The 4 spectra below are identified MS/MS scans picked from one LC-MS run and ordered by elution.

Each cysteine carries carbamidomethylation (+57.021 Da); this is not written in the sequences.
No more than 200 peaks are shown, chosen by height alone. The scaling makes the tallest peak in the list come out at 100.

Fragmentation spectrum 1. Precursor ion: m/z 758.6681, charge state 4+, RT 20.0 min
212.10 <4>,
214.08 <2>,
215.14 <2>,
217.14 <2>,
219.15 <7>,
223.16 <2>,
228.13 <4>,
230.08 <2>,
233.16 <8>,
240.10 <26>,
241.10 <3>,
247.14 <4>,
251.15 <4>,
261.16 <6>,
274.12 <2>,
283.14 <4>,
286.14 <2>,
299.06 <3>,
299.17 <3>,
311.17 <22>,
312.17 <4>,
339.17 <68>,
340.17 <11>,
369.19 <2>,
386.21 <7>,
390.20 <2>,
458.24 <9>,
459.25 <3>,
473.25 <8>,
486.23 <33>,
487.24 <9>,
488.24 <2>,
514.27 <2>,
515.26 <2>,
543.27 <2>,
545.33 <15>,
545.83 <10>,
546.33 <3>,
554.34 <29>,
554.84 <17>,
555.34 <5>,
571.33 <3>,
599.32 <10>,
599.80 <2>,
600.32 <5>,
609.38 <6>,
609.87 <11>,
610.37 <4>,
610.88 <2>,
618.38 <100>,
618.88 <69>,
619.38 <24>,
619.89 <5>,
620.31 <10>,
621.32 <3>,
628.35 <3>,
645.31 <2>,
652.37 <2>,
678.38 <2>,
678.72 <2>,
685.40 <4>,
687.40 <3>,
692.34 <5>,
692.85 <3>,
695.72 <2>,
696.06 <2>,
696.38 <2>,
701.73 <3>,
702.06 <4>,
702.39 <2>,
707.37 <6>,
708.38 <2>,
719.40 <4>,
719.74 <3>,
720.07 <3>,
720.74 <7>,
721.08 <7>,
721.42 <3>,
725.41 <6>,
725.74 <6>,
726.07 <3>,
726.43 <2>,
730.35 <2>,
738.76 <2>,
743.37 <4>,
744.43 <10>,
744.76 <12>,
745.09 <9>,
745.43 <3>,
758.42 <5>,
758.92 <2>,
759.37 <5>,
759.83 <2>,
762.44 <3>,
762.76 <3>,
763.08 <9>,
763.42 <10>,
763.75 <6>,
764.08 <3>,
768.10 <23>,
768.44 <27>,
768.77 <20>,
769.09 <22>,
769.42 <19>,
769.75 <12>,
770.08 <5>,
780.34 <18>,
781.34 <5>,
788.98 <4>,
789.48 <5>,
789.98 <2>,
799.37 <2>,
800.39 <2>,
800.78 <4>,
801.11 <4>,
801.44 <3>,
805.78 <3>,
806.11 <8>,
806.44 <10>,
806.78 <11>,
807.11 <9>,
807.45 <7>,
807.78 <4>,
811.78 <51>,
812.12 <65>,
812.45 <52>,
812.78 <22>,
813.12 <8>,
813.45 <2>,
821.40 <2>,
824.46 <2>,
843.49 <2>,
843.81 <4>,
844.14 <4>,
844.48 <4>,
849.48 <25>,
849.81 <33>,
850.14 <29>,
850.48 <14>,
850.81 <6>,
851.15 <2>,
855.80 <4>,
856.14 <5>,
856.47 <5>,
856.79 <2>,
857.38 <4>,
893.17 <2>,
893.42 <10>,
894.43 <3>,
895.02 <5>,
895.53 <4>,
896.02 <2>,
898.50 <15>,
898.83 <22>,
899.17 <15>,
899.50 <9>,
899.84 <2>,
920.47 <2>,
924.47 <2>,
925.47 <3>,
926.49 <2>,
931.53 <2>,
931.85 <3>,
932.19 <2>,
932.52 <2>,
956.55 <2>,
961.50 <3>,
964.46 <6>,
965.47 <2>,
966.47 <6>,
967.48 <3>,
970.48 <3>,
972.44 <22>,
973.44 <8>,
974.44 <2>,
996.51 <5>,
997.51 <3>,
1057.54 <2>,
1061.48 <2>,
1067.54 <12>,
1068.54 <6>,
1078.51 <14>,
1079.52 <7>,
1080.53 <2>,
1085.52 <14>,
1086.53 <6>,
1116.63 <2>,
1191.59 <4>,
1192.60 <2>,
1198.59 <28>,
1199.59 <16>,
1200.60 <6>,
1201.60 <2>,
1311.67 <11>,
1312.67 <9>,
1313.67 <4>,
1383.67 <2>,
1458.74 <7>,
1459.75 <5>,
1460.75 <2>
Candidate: (-17.03)-QQVFIMAATNRPDIIDPAILRPGRLDK
Est. probability: 0.90
Calculated mass: 3030.6437 Da | Source protein: Nuclear valosin-containing protein-like (NVL, O15381) | Measured neutral mass: 3030.643 Da
Peak labels:
685.40  y6
618.38  y11^2+
788.98  y14^2+
895.02  y16^2+
720.74  y19^3+
744.43  y20^3+
768.10  y21^3+
811.78  y22^3+
849.48  y23^3+
898.50  y24^3+
931.53  y25^3+
240.10  b2
339.17  b3
486.23  b4
599.32  b5
730.35  b6
609.38  y11-H2O^2+
609.87  y11-NH3^2+
212.10  a2
311.17  a3
458.24  a4
219.15  VF-CO internal
228.13  QV internal
233.16  FI-CO internal
247.14  VF internal
261.16  FI internal
274.12  MAA internal
369.19  RPD internal
241.10  b2 M+1
312.17  a3 M+1
340.17  b3 M+1
487.24  b4 M+1
488.24  b4 M+2
600.32  b5 M+1
610.37  y11-NH3^2+ M+1
610.88  y11-NH3^2+ M+2
618.88  y11^2+ M+1
619.38  y11^2+ M+2
619.89  y11^2+ M+3
721.08  y19^3+ M+1
721.42  y19^3+ M+2
744.76  y20^3+ M+1
745.09  y20^3+ M+2
745.43  y20^3+ M+3
768.44  y21^3+ M+1
768.77  y21^3+ M+2
789.48  y14^2+ M+1
789.98  y14^2+ M+2
812.12  y22^3+ M+1
812.45  y22^3+ M+2
812.78  y22^3+ M+3
849.81  y23^3+ M+1
850.14  y23^3+ M+2
850.48  y23^3+ M+3
898.83  y24^3+ M+1
899.17  y24^3+ M+2
899.50  y24^3+ M+3
Probably mixed in: HLYTLDGGDIINALCFSPNR (3+, m/z 759.38): b2 251.15, y3 386.21, y4 473.25, b4 515.26, y5 620.31, b6 743.37, y6 780.34, b7 800.39, y7 893.42, y8 964.46, b9 972.44, y9 1078.51, b10 1085.52, y10 1191.59

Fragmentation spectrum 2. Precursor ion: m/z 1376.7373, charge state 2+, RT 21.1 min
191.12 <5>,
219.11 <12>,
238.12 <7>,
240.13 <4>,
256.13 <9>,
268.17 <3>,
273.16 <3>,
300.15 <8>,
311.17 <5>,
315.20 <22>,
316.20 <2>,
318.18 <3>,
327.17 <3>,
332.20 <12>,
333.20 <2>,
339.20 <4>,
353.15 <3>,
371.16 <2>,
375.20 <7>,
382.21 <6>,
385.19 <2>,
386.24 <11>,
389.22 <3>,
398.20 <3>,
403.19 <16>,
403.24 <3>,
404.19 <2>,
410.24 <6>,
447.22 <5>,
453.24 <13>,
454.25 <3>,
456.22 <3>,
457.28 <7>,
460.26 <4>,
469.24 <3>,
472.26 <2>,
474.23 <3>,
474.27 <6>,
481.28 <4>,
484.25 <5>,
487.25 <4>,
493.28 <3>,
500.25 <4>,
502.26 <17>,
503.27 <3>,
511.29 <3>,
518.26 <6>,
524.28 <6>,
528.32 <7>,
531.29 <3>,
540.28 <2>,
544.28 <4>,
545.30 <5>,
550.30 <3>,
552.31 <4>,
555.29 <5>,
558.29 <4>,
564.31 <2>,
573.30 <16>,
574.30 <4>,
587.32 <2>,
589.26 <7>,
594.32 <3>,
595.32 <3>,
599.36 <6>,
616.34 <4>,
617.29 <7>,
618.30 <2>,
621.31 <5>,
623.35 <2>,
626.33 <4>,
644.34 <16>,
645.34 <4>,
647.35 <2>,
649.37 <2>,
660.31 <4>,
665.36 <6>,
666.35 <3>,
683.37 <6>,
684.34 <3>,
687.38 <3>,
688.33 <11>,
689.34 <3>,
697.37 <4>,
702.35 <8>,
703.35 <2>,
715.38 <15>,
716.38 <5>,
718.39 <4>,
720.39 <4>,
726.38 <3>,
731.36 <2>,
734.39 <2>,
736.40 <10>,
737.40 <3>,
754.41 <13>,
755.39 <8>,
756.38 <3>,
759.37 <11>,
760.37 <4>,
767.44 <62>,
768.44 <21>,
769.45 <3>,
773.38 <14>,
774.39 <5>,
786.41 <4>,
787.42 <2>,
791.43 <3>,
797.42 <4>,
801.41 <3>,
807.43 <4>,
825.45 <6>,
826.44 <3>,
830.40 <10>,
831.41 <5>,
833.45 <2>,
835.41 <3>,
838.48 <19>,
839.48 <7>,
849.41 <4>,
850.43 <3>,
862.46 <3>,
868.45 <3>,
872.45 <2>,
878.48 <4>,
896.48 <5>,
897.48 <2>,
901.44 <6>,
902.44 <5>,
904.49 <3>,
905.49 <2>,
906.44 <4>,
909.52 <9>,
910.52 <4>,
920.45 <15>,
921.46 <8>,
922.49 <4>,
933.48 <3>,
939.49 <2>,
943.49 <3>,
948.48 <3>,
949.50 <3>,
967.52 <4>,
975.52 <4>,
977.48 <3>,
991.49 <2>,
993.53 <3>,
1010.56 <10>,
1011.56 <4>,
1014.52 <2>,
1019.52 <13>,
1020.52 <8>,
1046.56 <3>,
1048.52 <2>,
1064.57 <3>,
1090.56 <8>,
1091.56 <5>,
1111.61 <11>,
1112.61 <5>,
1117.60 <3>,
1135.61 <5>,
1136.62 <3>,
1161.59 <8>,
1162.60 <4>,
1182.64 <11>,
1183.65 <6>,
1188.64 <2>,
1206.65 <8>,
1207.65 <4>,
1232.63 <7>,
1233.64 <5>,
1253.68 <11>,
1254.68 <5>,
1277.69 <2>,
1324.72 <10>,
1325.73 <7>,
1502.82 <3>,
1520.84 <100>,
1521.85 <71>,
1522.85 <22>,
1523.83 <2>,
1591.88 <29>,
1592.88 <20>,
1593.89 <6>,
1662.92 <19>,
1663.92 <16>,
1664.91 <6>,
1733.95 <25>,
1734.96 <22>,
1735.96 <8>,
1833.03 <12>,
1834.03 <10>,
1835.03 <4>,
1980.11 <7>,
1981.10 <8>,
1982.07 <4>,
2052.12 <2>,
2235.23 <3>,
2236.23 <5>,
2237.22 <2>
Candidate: AFLADPSAFVAAAPVAAATTAAPAAAAAPAK
Est. probability: 0.98
Calculated mass: 2751.4596 Da | Source protein: Large ribosomal subunit protein uL10 (RPLP0, P05388) | Measured neutral mass: 2751.460 Da
Peak labels:
315.20  y3
386.24  y4
457.28  y5
528.32  y6
599.36  y7
767.44  y9
838.48  y10
909.52  y11
1010.56  y12
1111.61  y13
1182.64  y14
1253.68  y15
1324.72  y16
1520.84  y18
1591.88  y19
1662.92  y20
1733.95  y21
1833.03  y22
2235.23  y26
219.11  b2
332.20  b3
403.24  b4
518.26  b5
702.35  b7
773.38  b8
920.45  b9
1019.52  b10
1090.56  b11
1161.59  b12
1232.63  b13
511.29  y6-NH3
993.53  y12-NH3
1502.82  y18-H2O
500.25  b5-H2O
684.34  b7-H2O
191.12  a2
238.12  PSA-H2O internal
240.13  AAP internal
256.13  PSA internal
268.17  APV internal
300.15  LAD internal
311.17  AAAP internal
318.18  AFV internal
339.20  AAPV internal
371.16  ADPS internal
382.21  PAAAA internal
389.22  AFVA internal
403.19  PSAF internal
410.24  PVAAA internal
447.22  FLAD internal
453.24  PAAAAA internal
502.26  PSAFV internal
573.30  PSAFVA internal
316.20  y3 M+1
333.20  b3 M+1
404.19  PSAF internal M+1
454.25  PAAAAA internal M+1
503.27  PSAFV internal M+1
574.30  PSAFVA internal M+1
703.35  b7 M+1
768.44  y9 M+1
769.45  y9 M+2
774.39  b8 M+1
839.48  y10 M+1
910.52  y11 M+1
921.46  b9 M+1
1011.56  y12 M+1
1020.52  b10 M+1
1091.56  b11 M+1
1112.61  y13 M+1
1162.60  b12 M+1
1183.65  y14 M+1
1233.64  b13 M+1
1254.68  y15 M+1
1325.73  y16 M+1
1521.85  y18 M+1
1522.85  y18 M+2
1592.88  y19 M+1
1593.89  y19 M+2
1663.92  y20 M+1
1664.91  y20 M+2
1734.96  y21 M+1
1735.96  y21 M+2
1834.03  y22 M+1
1835.03  y22 M+2
2236.23  y26 M+1
2237.22  y26 M+2

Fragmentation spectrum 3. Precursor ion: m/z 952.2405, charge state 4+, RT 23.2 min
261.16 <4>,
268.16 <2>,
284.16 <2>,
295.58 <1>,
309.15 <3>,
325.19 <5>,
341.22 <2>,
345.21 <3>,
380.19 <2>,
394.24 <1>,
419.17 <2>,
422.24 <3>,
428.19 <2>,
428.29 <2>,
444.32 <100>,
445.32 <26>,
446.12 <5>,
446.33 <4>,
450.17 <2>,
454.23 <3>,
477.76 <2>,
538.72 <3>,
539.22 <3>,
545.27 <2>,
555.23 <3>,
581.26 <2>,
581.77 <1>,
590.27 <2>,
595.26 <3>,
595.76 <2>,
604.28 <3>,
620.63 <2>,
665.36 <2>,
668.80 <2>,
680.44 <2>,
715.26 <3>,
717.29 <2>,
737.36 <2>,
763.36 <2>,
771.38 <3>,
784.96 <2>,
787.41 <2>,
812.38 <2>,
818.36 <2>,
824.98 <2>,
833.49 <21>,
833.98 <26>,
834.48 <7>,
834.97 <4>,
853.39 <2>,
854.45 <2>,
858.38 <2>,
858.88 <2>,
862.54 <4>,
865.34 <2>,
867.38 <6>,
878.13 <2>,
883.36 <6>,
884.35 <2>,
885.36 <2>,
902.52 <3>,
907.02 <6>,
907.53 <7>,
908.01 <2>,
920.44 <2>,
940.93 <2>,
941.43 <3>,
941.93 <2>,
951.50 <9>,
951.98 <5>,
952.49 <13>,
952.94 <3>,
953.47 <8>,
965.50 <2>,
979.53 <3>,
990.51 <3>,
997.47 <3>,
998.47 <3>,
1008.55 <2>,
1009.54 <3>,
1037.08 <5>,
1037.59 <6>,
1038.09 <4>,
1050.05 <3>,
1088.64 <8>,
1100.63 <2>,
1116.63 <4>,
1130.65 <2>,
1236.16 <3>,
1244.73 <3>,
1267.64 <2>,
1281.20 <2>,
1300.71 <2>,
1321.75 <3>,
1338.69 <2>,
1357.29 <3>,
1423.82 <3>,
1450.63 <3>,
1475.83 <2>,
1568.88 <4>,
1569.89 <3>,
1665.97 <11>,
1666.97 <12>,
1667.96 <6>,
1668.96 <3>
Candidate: ECHKCPAPNLEGGPSVFIFPPNIKDVLMISLTPK
Est. probability: 0.90
Calculated mass: 3804.9405 Da | Measured neutral mass: 3804.933 Da
Peak labels:
345.21  y3
902.52  y8
1116.63  y10
1244.73  y11
1568.88  y14
784.96  y14^2+
1665.97  y15
833.49  y15^2+
907.02  y16^2+
1037.08  y18^2+
555.23  b4
715.26  b5
883.36  b7
604.28  b10^2+
668.80  b11^2+
1450.63  b13
867.38  b16^2+
940.93  b17^2+
997.47  b18^2+
824.98  y15-NH3^2+
865.34  b7-H2O
538.72  b9-H2O^2+
539.22  b9-NH3^2+
595.26  b10-H2O^2+
595.76  b10-NH3^2+
717.29  b13-NH3^2+
858.38  b16-H2O^2+
858.88  b16-NH3^2+
284.16  PSV internal
309.15  PPN internal
325.19  PNL internal
380.19  PAPN internal
422.24  PPNI internal
454.23  PNLE internal
833.98  y15^2+ M+1
834.48  y15^2+ M+2
834.97  y15^2+ M+3
907.53  y16^2+ M+1
941.43  b17^2+ M+1
941.93  b17^2+ M+2
1569.89  y14 M+1
1666.97  y15 M+1
1667.96  y15 M+2
1668.96  y15 M+3

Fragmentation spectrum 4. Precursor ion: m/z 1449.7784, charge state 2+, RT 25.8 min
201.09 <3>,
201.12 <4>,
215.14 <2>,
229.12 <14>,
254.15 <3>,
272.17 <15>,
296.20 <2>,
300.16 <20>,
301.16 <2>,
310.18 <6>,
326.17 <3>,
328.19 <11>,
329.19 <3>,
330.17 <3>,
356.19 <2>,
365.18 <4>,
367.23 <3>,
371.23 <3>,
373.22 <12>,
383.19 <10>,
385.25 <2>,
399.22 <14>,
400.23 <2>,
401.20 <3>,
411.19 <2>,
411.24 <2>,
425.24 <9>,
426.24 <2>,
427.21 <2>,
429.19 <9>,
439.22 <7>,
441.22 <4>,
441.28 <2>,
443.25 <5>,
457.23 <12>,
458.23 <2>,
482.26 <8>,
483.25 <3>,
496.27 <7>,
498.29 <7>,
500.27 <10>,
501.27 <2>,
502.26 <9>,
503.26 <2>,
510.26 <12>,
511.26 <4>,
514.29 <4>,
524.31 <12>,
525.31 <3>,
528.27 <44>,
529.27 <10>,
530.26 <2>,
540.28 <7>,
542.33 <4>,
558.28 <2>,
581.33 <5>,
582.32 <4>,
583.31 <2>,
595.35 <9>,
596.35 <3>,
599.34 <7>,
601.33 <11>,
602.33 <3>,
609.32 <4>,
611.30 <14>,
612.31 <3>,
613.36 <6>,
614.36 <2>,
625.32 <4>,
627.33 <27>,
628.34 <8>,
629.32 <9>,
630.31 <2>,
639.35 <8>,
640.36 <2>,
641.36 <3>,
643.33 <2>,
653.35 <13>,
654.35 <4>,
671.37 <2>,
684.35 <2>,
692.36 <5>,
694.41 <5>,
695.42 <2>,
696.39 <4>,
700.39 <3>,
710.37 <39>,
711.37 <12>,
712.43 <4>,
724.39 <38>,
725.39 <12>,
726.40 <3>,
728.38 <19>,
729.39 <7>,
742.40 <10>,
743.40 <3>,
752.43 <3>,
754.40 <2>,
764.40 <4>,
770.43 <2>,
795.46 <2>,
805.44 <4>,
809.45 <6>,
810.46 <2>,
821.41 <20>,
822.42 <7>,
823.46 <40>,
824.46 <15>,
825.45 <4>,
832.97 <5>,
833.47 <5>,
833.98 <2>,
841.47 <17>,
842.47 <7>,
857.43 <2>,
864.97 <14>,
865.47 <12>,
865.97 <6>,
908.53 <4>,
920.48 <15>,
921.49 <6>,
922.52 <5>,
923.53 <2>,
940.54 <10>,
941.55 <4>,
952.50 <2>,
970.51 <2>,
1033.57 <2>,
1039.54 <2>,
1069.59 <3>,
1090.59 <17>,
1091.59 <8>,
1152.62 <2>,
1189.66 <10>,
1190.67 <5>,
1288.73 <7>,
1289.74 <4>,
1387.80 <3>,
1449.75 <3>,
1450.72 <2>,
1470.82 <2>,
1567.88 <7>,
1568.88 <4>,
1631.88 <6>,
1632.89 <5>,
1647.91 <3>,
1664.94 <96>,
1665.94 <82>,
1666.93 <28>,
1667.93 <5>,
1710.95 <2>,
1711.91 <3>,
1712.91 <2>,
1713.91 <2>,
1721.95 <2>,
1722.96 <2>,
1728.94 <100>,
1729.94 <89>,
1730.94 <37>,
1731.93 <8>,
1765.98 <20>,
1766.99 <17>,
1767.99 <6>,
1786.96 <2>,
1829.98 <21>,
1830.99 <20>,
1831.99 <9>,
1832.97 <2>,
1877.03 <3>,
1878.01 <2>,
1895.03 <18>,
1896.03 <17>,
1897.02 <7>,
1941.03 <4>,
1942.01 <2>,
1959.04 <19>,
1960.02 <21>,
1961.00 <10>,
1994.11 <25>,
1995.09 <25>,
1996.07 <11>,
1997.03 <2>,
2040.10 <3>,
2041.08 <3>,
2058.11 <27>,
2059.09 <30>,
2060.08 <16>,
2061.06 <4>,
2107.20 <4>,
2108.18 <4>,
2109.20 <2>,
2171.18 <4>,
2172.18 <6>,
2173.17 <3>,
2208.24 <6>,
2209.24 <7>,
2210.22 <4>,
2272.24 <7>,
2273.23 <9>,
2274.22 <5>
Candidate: EVVEAVTIVETPPM(+15.99)VVVGIVGYVETPR
Est. probability: 0.99
Calculated mass: 2897.5460 Da | Source protein: Large ribosomal subunit protein uL3 (RPL3, P39023) | Measured neutral mass: 2897.542 Da
Peak labels:
272.17  y2
373.22  y3
502.26  y4
601.33  y5
764.40  y6
821.41  y7
920.48  y8
1033.57  y9
1090.59  y10
1189.66  y11
1288.73  y12
1387.80  y13
1631.88  y15
1728.94  y16
864.97  y16^2+
1829.98  y17
1959.04  y18
2058.11  y19
2171.18  y20
2272.24  y21
229.12  b2
328.19  b3
457.23  b4
528.27  b5
627.33  b6
728.38  b7
841.47  b8
940.54  b9
1069.59  b10
356.19  y3-NH3
583.31  y5-H2O
1567.88  y15-CH4SO
1664.94  y16-CH4SO
1711.91  y16-NH3
832.97  y16-CH4SO^2+
1765.98  y17-CH4SO
1895.03  y18-CH4SO
1941.03  y18-H2O
2208.24  y21-CH4SO
310.18  b3-H2O
439.22  b4-H2O
510.26  b5-H2O
609.32  b6-H2O
710.37  b7-H2O
823.46  b8-H2O
922.52  b9-H2O
1152.62  b11-H2O
201.12  a2
500.27  a5
599.34  a6
700.39  a7
201.09  EA internal
215.14  TI internal
300.16  VEA internal
330.17  VET internal
385.25  AVTI internal
399.22  VVEA internal
401.20  EAVT internal
441.22  PPM(+15.99)V internal
443.25  TIVE internal
639.35  PPM(+15.99)VVV internal
301.16  VEA internal M+1
329.19  b3 M+1
400.23  VVEA internal M+1
458.23  b4 M+1
501.27  a5 M+1
503.26  y4 M+1
511.26  b5-H2O M+1
529.27  b5 M+1
602.33  y5 M+1
628.34  b6 M+1
640.36  PPM(+15.99)VVV internal M+1
711.37  b7-H2O M+1
729.39  b7 M+1
822.42  y7 M+1
824.46  b8-H2O M+1
833.47  y16-CH4SO^2+ M+1
833.98  y16-CH4SO^2+ M+2
842.47  b8 M+1
865.47  y16^2+ M+1
865.97  y16^2+ M+2
921.49  y8 M+1
923.53  b9-H2O M+1
941.55  b9 M+1
1091.59  y10 M+1
1190.67  y11 M+1
1289.74  y12 M+1
1568.88  y15-CH4SO M+1
1632.89  y15 M+1
1665.94  y16-CH4SO M+1
1666.93  y16-CH4SO M+2
1667.93  y16-CH4SO M+3
1712.91  y16-NH3 M+1
1713.91  y16-NH3 M+2
1729.94  y16 M+1
1730.94  y16 M+2
1731.93  y16 M+3
1766.99  y17-CH4SO M+1
1767.99  y17-CH4SO M+2
1830.99  y17 M+1
1831.99  y17 M+2
1896.03  y18-CH4SO M+1
1897.02  y18-CH4SO M+2
2059.09  y19 M+1
2172.18  y20 M+1
2173.17  y20 M+2
2209.24  y21-CH4SO M+1
2273.23  y21 M+1

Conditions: Sample: Homo sapiens. WRNIP1 was immunoprecipitated from human clear cell renal cell carcinoma 786-O cells, treated with the proteasome inhibitor MG132, to identify its binding partners by mass spectrometry. Recorded for this sample: strain: 786-O; material: cell lysate immunoprecipitate; health: clear cell renal cell carcinoma; treatment: MG132; time: 6 h; extract: anti-WRNIP1 immunoprecipitation. The protease here was trypsin. Instrument: Q Exactive HF; fragmentation: HCD.